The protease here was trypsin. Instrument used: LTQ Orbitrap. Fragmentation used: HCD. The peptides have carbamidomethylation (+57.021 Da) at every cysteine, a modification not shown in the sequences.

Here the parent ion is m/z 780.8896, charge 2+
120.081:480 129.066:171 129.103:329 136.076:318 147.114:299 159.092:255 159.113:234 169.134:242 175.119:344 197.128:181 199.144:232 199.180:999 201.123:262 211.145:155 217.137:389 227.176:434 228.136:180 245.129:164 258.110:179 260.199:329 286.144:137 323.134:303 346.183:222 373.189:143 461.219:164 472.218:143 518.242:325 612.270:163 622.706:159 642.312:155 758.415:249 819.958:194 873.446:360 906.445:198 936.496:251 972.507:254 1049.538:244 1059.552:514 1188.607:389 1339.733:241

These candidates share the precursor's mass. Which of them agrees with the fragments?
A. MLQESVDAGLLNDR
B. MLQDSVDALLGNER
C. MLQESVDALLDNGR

(C)

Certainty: 0.99
Identified fragments:
y10	1059.552
a2	217.137
y11	1188.607
y8	873.446
y1	175.119
y9	972.507
y7	758.415
y3	346.183
b2	245.129
y4	461.219
b3	373.189